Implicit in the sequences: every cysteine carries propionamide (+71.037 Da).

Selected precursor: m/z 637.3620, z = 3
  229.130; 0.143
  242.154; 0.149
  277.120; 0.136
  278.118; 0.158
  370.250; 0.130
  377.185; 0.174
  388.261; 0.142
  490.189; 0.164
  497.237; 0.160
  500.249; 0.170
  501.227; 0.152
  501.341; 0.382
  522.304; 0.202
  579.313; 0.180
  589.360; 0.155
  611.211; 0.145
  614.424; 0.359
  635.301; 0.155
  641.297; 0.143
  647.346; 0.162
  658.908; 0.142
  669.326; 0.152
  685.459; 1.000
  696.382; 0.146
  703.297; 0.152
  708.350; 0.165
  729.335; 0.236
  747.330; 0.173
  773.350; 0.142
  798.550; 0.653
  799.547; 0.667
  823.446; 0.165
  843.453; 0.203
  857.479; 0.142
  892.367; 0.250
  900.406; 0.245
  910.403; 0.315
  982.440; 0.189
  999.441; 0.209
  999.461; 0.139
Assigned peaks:
y3 +QLK: 388.261
y4 +L: 501.341
y5 +L: 614.424
y6 +A: 685.459
y7 +L: 798.550
b2 +YN: 278.118
b3 +V: 377.185
b9: 999.441
y3-H2O: 370.250
y12-NH3++: 658.908
b7-H2O: 747.330
b8-H2O: 910.403
y7 13C: 799.547
Best candidate: YNVEATSYALLALLQLK
Confidence: firm, 99%
Modifications: none
Calculated mass: 1909.0561 Da
Intensity explained: 50%
Cleavages seen: 8 of 16
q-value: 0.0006
Species: Homo sapiens
Measured neutral mass: 1909.064 Da
Termini: one end was not made by the enzyme
Order not fixed by the main ion series: Y1-N2, E4-A9, Q15-K17

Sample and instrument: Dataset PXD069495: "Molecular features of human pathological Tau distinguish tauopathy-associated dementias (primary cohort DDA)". The sample under study is from Homo sapiens. Experimental condition: material: cerebral cortex; clinical group: Alzheimer disease; extract: sarkosyl-insoluble fraction. Protein digestion was performed with trypsin. The spectra were recorded on timsTOF Pro.